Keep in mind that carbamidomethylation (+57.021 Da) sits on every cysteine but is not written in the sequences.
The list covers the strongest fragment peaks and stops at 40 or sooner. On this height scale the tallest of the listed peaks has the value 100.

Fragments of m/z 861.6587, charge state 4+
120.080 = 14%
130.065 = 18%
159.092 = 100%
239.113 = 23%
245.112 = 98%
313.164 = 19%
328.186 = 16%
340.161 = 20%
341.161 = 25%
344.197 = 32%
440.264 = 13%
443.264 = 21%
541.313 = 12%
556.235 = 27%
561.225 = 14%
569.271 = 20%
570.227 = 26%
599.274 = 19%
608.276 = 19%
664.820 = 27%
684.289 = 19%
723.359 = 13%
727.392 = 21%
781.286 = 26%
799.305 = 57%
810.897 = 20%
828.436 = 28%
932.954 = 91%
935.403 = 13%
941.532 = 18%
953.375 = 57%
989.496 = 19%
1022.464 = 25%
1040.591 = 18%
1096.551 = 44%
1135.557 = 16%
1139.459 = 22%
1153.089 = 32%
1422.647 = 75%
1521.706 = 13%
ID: THTPDSCPGWLDVLPFVVPHRPTNVESCPE, probability 90%
Modifications: only the fixed ones
Chemical formula: C152H227N41O47S2
Theoretical neutral mass: 3442.6074 Da
Intensity explained: 74%
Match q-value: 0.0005
Precursor neutral mass: 3442.606 Da
Termini: one end was not made by the enzyme
Annotated peaks:
245.112 → y2+
1422.647 → y12+
1521.706 → y13+
810.897 → y14++
932.954 → y16++
989.496 → y17++
1096.551 → y19++
1153.089 → y20++
239.113 → b2+
340.161 → b3+
799.305 → b7+
953.375 → b9+
1139.459 → b10+
570.227 → b10++
684.289 → b12++
781.286 → b7-H2O+
561.225 → b10-H2O++
328.186 → int LDV
341.161 → int PGW
344.197 → int PFV
443.264 → int PFVV
569.271 → int PGWLD
120.080 → immonium F
159.092 → immonium W

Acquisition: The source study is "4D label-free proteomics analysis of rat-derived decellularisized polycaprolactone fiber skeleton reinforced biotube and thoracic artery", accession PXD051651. Species: Rattus norvegicus. The sample: material: decellularized polycaprolactone fiber reinforced biotube. Cleaved with trypsin. Fragmentation by HCD; spectra measured on Orbitrap Fusion.